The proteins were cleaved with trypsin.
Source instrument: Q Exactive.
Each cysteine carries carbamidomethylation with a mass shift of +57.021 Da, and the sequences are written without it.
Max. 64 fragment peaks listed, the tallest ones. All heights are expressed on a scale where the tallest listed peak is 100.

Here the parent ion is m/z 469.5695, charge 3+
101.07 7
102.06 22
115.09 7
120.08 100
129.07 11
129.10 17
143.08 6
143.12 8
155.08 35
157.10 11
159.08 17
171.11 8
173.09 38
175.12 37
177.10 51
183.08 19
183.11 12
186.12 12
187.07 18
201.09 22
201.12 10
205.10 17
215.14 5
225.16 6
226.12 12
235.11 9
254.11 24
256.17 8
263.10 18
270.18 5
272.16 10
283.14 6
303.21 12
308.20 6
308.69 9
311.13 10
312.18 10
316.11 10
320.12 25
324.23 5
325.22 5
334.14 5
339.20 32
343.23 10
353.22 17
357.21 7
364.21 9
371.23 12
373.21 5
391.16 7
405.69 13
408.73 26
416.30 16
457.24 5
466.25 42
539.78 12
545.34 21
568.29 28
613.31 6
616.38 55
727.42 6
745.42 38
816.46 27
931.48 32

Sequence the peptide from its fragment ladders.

The precursor ion (m/z 469.5695, charge 3+) has a neutral mass of 1405.687 Da.

The y-ion series, read from the C-terminus, with a start of 19.018 (water plus a proton):
y1 175.12: +156.10 = R
y2 303.21: +128.09 = K
y3 416.30: +113.09 = L/I
y4 545.34: +129.04 = E
y5 616.38: +71.04 = A
y6 745.42: +129.04 = E
y7 816.46: +71.04 = A
y8 931.48: +115.02 = D
From the end of the y ladder to the whole peptide (MH+): 475.21 = a gap of unknown composition

So far the sequence reads (475.21 Da)DAEAELKR, with masses in place of the unread parts. I and L are not distinguished.

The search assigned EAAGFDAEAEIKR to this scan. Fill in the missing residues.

475.21: EAAGF, 475.207 by calculation
Total: 1405.684 Da calculated, 1405.687 Da from the precursor.

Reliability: 99%
Fragment assignments: 101.07 int. AG-CO; 102.06 a1; 115.09 int. AA-CO; 120.08 Imm-F; 129.07 int. AG; 143.08 int. AA; 159.08 int. DA-CO; 173.09 a2; 175.12 y1; 177.10 int. GF-CO; 183.08 b2-H2O; 187.07 int. DA; 201.09 b2; 205.10 int. GF; 235.11 int. FD-CO; 254.11 b3-H2O; 263.10 int. FD; 303.21 y2; 308.69 y5(2+); 311.13 b4-H2O; 316.11 int. DAE; 320.12 int. GFD; 334.14 int. FDA; 353.22 int. EIK-H2O; 364.21 y6-H2O(2+); 371.23 int. EIK; 373.21 y6(2+); 391.16 int. AGFD; 408.73 y7(2+); 416.30 y3; 457.24 y8-H2O(2+); 466.25 y8(2+); 539.78 y9(2+); 545.34 y4; 568.29 y10(2+); 616.38 y5; 727.42 y6-H2O; 745.42 y6; 816.46 y7; 931.48 y8